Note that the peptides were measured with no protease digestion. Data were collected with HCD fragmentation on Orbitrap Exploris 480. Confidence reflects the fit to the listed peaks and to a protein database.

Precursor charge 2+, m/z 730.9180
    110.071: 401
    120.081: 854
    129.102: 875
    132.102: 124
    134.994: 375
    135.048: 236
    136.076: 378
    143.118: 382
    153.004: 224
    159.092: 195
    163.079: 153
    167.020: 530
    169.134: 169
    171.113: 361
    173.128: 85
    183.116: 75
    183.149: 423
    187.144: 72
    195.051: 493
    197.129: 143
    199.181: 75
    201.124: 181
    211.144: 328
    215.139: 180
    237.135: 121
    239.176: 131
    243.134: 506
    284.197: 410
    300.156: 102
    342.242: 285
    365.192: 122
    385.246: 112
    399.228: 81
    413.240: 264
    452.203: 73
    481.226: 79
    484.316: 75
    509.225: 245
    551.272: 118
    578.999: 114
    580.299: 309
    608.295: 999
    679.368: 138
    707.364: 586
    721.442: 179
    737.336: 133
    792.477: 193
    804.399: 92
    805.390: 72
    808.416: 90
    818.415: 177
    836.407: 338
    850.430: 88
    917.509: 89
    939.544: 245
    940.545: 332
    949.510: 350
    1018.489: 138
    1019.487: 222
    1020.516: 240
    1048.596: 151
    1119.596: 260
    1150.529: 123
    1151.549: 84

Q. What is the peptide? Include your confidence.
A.
1. GLLEVGWQHVPII	0.99

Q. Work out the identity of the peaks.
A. 110.07 [imm H] | 132.10 [y1] | 143.12 [a2] | 159.09 [imm W] | 171.11 [b2] | 284.20 [b3] | 342.24 [y3] | 365.19 [int(QHV)] | 385.25 [a4] | 413.24 [b4] | 452.20 [int(WQH)] | 509.23 [int(GWQH)] | 551.27 [int(WQHV)] | 1048.60 [y9] | 1119.60 [b10]
Another precursor seems to contribute: KFGVEQDVDMVFASFIRKA, charge 3, m/z 729.72; its peaks: 721.44 [y6] | 792.48 [y7] | 939.54 [y8] | 1018.49 [b9]